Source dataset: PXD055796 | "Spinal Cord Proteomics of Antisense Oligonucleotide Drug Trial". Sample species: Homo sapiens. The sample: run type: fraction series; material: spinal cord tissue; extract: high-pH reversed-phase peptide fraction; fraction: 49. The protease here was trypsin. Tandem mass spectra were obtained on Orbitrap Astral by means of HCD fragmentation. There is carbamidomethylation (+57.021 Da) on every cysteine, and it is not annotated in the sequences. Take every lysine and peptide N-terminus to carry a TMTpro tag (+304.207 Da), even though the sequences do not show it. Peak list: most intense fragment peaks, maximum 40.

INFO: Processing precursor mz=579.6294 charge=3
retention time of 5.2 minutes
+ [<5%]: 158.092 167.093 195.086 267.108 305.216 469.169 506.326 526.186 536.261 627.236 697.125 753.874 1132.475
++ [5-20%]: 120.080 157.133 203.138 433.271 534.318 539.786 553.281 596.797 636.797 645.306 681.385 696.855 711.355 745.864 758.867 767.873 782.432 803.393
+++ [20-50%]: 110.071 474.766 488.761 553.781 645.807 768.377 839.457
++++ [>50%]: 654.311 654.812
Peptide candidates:
1. QTFTGHESDINAI: 99%
Modified residues: only the fixed ones
Error: -2.2 ppm
Bond coverage: 11 of 12
Neutral mass: 1735.866 Da
Residues the ladder does not order: I10-N11
Fragment assignments: 203.138 -> y2, 433.271 -> b1, 534.318 -> b2, 681.385 -> b3, 782.432 -> b4, 839.457 -> b5, 488.761 -> b6²⁺, 553.281 -> b7²⁺, 596.797 -> b8²⁺, 654.311 -> b9²⁺, 767.873 -> b11²⁺, 803.393 -> b12²⁺, 645.306 -> b9-H2O²⁺, 758.867 -> b11-H2O²⁺, 506.326 -> a2, 167.093 -> internal GH-CO, 195.086 -> internal GH, 267.108 -> internal HE, 469.169 -> internal HESD, 110.071 -> imm. H, 120.080 -> imm. F, 553.781 -> b7²⁺ iso1, 768.377 -> b11²⁺ iso1